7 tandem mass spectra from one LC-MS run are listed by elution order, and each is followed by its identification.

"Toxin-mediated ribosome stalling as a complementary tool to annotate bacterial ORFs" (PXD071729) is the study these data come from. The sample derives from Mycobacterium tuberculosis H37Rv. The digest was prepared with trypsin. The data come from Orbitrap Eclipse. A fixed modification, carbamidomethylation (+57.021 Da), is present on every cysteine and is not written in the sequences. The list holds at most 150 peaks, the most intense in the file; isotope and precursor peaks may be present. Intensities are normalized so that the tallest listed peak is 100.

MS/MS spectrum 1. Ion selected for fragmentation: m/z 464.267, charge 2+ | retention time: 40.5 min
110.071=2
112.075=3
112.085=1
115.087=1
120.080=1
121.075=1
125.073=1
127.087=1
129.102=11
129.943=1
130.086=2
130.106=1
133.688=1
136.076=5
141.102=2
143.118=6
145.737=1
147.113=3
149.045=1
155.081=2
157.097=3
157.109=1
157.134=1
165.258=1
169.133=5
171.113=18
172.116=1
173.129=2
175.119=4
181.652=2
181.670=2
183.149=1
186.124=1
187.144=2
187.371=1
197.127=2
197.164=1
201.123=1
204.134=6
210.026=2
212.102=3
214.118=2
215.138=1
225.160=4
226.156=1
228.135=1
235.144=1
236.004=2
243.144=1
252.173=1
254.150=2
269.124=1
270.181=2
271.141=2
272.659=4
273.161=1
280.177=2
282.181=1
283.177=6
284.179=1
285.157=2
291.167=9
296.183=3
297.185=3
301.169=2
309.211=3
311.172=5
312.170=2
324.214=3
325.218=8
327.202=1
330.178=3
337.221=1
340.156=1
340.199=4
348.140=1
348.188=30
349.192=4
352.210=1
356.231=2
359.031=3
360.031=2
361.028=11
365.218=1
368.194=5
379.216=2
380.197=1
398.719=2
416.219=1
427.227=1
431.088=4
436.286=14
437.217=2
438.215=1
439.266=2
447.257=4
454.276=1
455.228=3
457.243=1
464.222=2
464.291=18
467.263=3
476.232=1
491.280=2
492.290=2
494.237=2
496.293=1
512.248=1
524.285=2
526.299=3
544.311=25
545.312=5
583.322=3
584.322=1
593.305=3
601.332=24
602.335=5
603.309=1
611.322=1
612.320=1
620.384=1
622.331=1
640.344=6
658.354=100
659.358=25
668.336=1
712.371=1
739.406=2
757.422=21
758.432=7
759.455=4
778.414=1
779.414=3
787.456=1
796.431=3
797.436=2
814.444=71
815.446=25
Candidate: IGVGGPVGSGK
Assignment confidence: high, 99%
Lower-ranked matches: none found
Mods: none
Theoretical neutral mass: 926.5185 Da
Bond coverage: 10 of 10
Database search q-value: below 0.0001
Measured neutral mass: 926.519 Da
Order not shown by the fragments: none
Assignments:
- 127.087: int GP-CO
- 129.102: y1-H2O
- 130.086: y1-NH3
- 130.106: y1-H2O iso1
- 143.118: a2
- 147.113: y1
- 155.081: int GP
- 157.097: int GV
- 169.133: int PV-CO
- 171.113: b2
- 172.116: b2 iso1
- 186.124: y2-H2O
- 197.127: int PV
- 204.134: y2
- 212.102: int GGP
- 214.118: int GVG
- 252.173: b3-H2O
- 254.150: int GPV
- 270.181: b3
- 271.141: int GVGG
- 272.659: y6++
- 273.161: y6++ iso1
- 291.167: y3
- 301.169: y7++
- 311.172: int VGGP
- 327.202: b4
- 330.178: y4-H2O
- 348.188: y4
- 349.192: y4 iso1
- 379.216: y9++
- 398.719: y10-H2O++
- 447.257: y5
- 526.299: y6-H2O
- 544.311: y6
- 545.312: y6 iso1
- 583.322: y7-H2O
- 584.322: y7-H2O iso1
- 601.332: y7
- 602.335: y7 iso1
- 640.344: y8-H2O
- 658.354: y8
- 659.358: y8 iso1
- 739.406: y9-H2O
- 757.422: y9
- 758.432: y9 iso1
- 796.431: y10-H2O
- 797.436: y10-H2O iso1
- 814.444: y10
- 815.446: y10 iso1

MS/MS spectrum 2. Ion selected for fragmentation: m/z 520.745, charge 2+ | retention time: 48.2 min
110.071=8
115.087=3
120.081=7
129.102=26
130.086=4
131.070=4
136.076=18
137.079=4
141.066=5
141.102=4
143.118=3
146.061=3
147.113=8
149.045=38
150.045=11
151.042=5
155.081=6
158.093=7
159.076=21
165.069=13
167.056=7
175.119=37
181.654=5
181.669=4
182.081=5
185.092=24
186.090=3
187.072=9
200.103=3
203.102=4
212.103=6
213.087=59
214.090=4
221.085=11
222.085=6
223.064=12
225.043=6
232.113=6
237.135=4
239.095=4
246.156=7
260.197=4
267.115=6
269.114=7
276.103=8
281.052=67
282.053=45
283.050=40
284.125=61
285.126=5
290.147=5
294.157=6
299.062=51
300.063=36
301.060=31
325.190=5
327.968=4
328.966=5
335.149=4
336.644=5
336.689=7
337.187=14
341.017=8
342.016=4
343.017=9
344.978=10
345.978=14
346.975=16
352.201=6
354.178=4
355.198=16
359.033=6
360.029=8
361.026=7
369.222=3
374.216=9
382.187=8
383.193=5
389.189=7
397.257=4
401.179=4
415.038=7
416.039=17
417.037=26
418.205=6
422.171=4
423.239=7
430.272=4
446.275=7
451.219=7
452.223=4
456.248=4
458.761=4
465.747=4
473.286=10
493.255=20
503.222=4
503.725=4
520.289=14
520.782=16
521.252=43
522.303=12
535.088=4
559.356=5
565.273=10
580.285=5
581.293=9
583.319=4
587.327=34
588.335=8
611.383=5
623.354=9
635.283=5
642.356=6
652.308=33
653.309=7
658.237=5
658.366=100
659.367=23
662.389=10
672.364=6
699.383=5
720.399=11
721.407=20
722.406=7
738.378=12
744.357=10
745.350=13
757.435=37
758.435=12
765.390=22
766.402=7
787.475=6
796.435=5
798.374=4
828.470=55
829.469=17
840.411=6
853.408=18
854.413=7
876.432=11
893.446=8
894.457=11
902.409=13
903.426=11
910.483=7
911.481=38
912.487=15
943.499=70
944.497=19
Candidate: M[Oxidation]QLSFQDR
Assignment confidence: fairly high, 90%
Lower-ranked matches: none found
Mods: oxidation on M1
Theoretical neutral mass: 1039.4757 Da
Bond coverage: 7 of 7
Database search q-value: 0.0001
Measured neutral mass: 1039.475 Da
Order not shown by the fragments: none
Assignments:
- 120.081: imm. F
- 158.093: y1-NH3
- 175.119: y1
- 212.103: b2-CH4SO
- 276.103: b2
- 290.147: y2
- 325.190: b3-CH4SO
- 389.189: b3
- 401.179: y3-NH3
- 418.205: y3
- 565.273: y4
- 635.283: y5-NH3
- 652.308: y5
- 653.309: y5 iso1
- 765.390: y6
- 876.432: y7-NH3
- 893.446: y7

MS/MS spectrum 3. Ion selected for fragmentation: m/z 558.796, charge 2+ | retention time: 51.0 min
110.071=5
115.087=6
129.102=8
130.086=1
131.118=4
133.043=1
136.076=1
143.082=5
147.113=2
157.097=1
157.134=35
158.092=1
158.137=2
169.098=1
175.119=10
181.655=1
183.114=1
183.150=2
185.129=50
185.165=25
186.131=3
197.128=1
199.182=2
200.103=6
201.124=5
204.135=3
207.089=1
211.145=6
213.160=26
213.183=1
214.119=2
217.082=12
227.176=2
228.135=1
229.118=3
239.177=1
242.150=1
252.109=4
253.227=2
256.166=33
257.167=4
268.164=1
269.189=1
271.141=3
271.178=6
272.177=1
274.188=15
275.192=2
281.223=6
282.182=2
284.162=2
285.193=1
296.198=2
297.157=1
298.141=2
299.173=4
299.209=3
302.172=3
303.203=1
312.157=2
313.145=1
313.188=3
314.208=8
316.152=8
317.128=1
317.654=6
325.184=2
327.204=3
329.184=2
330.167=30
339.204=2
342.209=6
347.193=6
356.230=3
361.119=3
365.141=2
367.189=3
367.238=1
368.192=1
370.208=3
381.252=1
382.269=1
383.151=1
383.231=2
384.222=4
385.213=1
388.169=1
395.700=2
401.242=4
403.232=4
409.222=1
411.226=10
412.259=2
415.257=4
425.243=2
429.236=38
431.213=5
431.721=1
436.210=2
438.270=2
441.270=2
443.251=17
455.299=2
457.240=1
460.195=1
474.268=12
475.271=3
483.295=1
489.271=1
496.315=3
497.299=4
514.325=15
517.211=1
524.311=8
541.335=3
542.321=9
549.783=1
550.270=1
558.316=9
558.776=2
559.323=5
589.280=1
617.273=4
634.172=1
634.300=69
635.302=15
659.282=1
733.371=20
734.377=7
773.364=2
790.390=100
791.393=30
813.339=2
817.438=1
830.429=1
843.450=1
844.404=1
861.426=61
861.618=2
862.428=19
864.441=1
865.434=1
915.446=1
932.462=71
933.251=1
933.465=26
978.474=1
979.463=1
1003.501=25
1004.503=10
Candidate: LAAAGVCAEVR
Assignment confidence: high, 99%
Lower-ranked matches: none found
Mods: only the fixed ones
Theoretical neutral mass: 1115.5757 Da
Bond coverage: 10 of 10
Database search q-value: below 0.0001
Measured neutral mass: 1115.577 Da
Order not shown by the fragments: none
Assignments:
- 115.087: int AA-CO
- 129.102: int GV-CO
- 133.043: imm. C(cam)
- 143.082: int AA
- 157.097: int GV
- 157.134: a2
- 158.092: y1-NH3
- 158.137: a2 iso1
- 175.119: y1
- 185.129: b2
- 186.131: b2 iso1
- 200.103: int AAG
- 201.124: int EV-CO
- 214.119: int AAA
- 228.135: int AGV
- 229.118: int EV
- 256.166: b3
- 257.167: b3 iso1
- 271.141: int AAAG
- 274.188: y2
- 275.192: y2 iso1
- 299.173: int AAGV
- 299.209: a4
- 317.128: int GVC
- 317.654: y5++
- 327.204: b4
- 356.230: a5
- 361.119: int CAE
- 367.189: y6++
- 384.222: b5
- 388.169: int AGVC
- 395.700: y7++
- 403.232: y3
- 431.213: y8++
- 455.299: a6
- 457.240: y4-NH3
- 474.268: y4
- 475.271: y4 iso1
- 483.295: b6
- 617.273: y5-NH3
- 634.300: y5
- 635.302: y5 iso1
- 733.371: y6
- 734.377: y6 iso1
- 773.364: y7-NH3
- 790.390: y7
- 791.393: y7 iso1
- 844.404: y8-NH3
- 861.426: y8
- 862.428: y8 iso1
- 915.446: y9-NH3
- 932.462: y9
- 933.465: y9 iso1
- 1003.501: y10
- 1004.503: y10 iso1
Further peaks fit a co-eluting peptide: HNMPFGEVGK/2 at m/z 558.27, with y1 147.113, y2 204.135, b2 252.109, y3 303.203, b3 383.151, y5 489.271, b7 813.339, y9 978.474

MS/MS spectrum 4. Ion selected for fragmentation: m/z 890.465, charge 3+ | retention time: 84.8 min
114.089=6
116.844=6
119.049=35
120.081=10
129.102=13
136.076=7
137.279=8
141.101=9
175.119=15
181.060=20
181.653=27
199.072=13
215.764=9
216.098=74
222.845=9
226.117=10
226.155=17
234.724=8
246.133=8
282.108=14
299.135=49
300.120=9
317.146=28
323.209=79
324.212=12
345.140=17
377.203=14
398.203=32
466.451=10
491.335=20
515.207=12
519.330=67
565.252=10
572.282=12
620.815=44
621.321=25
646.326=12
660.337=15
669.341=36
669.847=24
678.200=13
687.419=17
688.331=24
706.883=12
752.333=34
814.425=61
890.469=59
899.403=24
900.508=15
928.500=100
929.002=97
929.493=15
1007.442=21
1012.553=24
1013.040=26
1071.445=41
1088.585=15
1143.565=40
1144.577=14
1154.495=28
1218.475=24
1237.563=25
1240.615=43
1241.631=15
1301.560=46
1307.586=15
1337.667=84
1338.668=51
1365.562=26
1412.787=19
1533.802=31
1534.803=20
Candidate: SQESTLPAPPKPVPPPTMPATAMAPR
Assignment confidence: fairly high, 90%
Lower-ranked matches: none found
Mods: none
Theoretical neutral mass: 2668.3717 Da
Bond coverage: 10 of 25
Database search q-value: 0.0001
Measured neutral mass: 2668.373 Da
Order not shown by the fragments: S1-Q2, S4-L6, P7-K11, P12-V13, P16-M18, P19-A20, T21-P25
Assignments:
- 175.119: y1
- 199.072: b2-NH3
- 216.098: b2
- 226.155: int PK
- 317.146: a3
- 323.209: int PPK
- 324.212: int PPK iso1
- 345.140: b3
- 515.207: b5-H2O
- 519.330: int PPKPV
- 572.282: y11++
- 620.815: y12++
- 621.321: y12++ iso1
- 646.326: y6
- 660.337: y13-H2O++
- 669.341: y13++
- 669.847: y13++ iso1
- 706.883: b14-NH3++
- 814.425: y8
- 890.469: parent+++
- 928.500: b18++
- 929.002: b18++ iso1
- 1012.553: y20++
- 1143.565: y11
- 1144.577: y11 iso1
- 1240.615: y12
- 1337.667: y13
- 1338.668: y13 iso1
- 1533.802: y15
- 1534.803: y15 iso1
Further peaks fit a co-eluting peptide: SQTVFM[Oxidation]GDFPM[Oxidation]MTEK/2 at m/z 890.88, with y3 377.203, y6 752.333, y7 899.403, y9 1071.445, y11 1365.562

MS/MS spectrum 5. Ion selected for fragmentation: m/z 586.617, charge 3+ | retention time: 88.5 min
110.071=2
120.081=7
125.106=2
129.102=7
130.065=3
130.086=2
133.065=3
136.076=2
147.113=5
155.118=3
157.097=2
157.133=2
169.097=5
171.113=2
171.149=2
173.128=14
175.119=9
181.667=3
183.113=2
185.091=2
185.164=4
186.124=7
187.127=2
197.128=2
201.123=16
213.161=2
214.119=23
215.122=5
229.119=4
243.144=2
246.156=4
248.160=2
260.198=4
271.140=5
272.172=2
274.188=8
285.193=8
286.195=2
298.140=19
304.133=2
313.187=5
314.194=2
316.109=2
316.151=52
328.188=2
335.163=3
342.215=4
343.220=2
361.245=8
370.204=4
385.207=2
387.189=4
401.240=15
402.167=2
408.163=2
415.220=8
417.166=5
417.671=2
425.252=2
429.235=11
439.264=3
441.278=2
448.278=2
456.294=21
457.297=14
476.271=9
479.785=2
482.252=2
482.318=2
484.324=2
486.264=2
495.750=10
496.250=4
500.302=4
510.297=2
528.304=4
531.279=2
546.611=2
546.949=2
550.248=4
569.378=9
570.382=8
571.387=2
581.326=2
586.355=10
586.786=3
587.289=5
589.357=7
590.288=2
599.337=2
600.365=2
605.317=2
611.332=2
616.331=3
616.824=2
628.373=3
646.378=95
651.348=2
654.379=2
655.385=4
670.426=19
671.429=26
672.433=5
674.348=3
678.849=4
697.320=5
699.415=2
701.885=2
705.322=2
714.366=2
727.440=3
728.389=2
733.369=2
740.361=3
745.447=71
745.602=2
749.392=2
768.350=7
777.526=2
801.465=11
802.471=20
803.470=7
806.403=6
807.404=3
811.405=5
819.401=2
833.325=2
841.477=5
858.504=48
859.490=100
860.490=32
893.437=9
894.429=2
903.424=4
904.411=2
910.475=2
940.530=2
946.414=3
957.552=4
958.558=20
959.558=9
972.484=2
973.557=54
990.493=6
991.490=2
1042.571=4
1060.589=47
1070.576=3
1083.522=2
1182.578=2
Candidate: KFGCGFAPSGWDSLTK
Assignment confidence: fairly high, 90%
Lower-ranked matches: none found
Mods: only the fixed ones
Theoretical neutral mass: 1756.8243 Da
Bond coverage: 10 of 15
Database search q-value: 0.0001
Measured neutral mass: 1756.829 Da
Order not shown by the fragments: K1-G5, W11-D12
Assignments:
- 120.081: imm. F
- 129.102: y1-H2O
- 130.086: y1-NH3
- 147.113: y1
- 248.160: y2
- 361.245: y3
- 448.278: y4
- 495.750: y9++
- 496.250: y9++ iso1
- 550.248: b5
- 697.320: b6
- 740.361: a7
- 749.392: y6
- 768.350: b7
- 806.403: y7
- 807.404: y7 iso1
- 893.437: y8
- 972.484: y9-H2O
- 990.493: y9
- 991.490: y9 iso1
Further peaks fit a co-eluting peptide: LSDLVGLDTLK/2 at m/z 587.34, with b2 201.123, y2 260.198, b3 316.151, b4 429.235, y4 476.271, b5 528.304, y5 589.357, y6 646.378, y7 745.447, y9 973.557, y10 1060.589

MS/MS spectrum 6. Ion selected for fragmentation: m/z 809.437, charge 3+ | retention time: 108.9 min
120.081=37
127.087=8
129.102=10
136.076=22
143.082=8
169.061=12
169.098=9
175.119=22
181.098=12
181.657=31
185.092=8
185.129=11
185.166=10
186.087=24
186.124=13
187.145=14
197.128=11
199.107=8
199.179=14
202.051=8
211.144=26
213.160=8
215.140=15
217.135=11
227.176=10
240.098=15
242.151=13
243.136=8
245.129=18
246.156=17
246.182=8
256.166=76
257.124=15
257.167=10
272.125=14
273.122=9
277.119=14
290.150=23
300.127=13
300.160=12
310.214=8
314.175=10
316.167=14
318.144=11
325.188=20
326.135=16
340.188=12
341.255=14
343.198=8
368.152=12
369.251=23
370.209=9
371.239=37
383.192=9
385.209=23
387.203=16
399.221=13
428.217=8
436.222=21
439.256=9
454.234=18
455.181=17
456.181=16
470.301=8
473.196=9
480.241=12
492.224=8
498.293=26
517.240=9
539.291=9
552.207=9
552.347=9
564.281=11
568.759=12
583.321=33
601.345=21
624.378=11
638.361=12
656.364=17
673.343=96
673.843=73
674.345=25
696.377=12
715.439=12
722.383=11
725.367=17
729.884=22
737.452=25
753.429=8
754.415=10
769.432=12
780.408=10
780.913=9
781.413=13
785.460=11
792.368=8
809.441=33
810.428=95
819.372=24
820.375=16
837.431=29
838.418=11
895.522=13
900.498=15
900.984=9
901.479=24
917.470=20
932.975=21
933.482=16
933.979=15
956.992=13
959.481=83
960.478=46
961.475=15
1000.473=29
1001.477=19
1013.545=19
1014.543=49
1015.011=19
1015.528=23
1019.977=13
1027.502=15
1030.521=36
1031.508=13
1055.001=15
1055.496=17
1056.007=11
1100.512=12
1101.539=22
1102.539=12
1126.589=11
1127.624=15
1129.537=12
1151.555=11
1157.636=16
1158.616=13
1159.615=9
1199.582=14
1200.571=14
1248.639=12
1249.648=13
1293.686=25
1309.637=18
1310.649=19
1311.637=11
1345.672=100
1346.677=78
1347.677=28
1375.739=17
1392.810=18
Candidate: AALLEQQLTLPFAAPHSMFNVK
Assignment confidence: high, 99%
Lower-ranked matches: none found
Mods: none
Theoretical neutral mass: 2425.2828 Da
Bond coverage: 15 of 21
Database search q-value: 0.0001
Measured neutral mass: 2425.289 Da
Order not shown by the fragments: P15-H16, S17-N20, V21-K22
Assignments:
- 120.081: imm. F
- 129.102: y1-H2O
- 143.082: b2
- 246.182: y2
- 256.166: b3
- 257.167: b3 iso1
- 290.150: int FAA
- 316.167: int PFA
- 341.255: a4
- 343.198: y3-NH3
- 369.251: b4
- 370.209: int QQL
- 387.203: int PFAA
- 470.301: a5
- 480.241: y8++
- 498.293: b5
- 673.343: y12++
- 673.843: y12++ iso1
- 674.345: y12++ iso2
- 725.367: y6
- 729.884: y13++
- 754.415: b7
- 780.408: y14++
- 780.913: y14++ iso1
- 781.413: y14++ iso2
- 809.441: parent+++
- 900.984: y16++
- 959.481: y8
- 960.478: y8 iso1
- 961.475: y8 iso2
- 1030.521: y9
- 1101.539: y10
- 1102.539: y10 iso1
- 1248.639: y11
- 1249.648: y11 iso1
- 1345.672: y12
- 1346.677: y12 iso1
- 1347.677: y12 iso2

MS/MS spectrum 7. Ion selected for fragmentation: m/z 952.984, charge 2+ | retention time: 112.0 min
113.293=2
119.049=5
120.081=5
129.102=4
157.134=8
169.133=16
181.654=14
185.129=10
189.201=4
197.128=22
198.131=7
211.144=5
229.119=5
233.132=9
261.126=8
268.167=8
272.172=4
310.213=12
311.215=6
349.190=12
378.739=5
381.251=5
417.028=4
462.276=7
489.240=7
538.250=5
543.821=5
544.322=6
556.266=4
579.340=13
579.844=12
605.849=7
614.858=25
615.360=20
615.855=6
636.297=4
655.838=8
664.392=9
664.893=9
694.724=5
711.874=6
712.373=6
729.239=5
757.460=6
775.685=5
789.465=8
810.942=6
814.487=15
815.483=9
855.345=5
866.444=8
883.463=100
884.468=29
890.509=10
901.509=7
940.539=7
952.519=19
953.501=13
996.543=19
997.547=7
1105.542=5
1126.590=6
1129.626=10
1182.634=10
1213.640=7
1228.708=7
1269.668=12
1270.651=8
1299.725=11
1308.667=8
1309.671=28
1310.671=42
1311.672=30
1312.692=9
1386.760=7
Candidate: M[Oxidation]ILDFSWLPPEINSAR
Assignment confidence: fairly high, 90%
Lower-ranked matches: none found
Mods: oxidation on M1
Theoretical neutral mass: 1903.9502 Da
Bond coverage: 6 of 15
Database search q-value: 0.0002
Measured neutral mass: 1903.953 Da
Order not shown by the fragments: M1-I2, L3-D4, P9-R16
Assignments:
- 120.081: imm. F
- 197.128: b2-CH4SO
- 198.131: b2-CH4SO iso1
- 233.132: a2
- 261.126: b2
- 310.213: b3-CH4SO
- 489.240: b4
- 636.297: b5
- 866.444: y8-NH3
- 883.463: y8
- 884.468: y8 iso1
- 996.543: y9
- 997.547: y9 iso1
- 1182.634: y10
- 1269.668: y11
Further peaks fit a co-eluting peptide: TAPVHAVITPVAAVAASGIDLSGPVVIAMK/3 at m/z 952.54, with y3 349.190, y4 462.276, y7 757.460, b8 789.465, y8 814.487, b9 890.509, y11 1129.626, b13 1228.708, y14 1386.760